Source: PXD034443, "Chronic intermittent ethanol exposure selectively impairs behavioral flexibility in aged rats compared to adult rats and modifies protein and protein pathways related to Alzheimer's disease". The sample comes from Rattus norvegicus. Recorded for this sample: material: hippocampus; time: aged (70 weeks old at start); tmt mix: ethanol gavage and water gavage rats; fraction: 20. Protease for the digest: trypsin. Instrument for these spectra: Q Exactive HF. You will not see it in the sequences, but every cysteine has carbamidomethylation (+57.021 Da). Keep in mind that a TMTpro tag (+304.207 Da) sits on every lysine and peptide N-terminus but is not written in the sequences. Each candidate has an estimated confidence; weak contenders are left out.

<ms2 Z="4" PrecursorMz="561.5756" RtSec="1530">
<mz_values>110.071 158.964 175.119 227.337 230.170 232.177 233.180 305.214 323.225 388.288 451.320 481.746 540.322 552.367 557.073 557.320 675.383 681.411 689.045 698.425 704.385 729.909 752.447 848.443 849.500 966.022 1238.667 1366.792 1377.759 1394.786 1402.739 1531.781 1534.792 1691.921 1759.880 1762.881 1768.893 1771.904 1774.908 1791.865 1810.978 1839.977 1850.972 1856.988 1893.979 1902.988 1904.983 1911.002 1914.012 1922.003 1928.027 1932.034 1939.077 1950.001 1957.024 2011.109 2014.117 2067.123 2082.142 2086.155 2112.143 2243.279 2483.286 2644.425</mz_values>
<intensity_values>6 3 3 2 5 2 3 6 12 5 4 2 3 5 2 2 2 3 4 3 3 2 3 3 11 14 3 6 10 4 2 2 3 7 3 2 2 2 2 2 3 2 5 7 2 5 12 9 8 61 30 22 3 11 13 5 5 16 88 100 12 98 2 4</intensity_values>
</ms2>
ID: EREENKPAETK (strong, 90%)
PTMs: only the fixed ones; Molecular formula: C78[13C]21H166N20[15N]6O31; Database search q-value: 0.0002
Matched peaks:
  305.21 cleaved tag
  451.32 y1
  481.75 b5++
  552.37 y2
  557.07 parent-H2O++++
  557.32 parent-NH3++++
  681.41 y3
  698.43 y7++
  752.45 y4
  848.44 b4
  849.50 y5
  1366.79 a6
  1377.76 b6-NH3
  1394.79 b6
  1691.92 b9
  2243.28 parent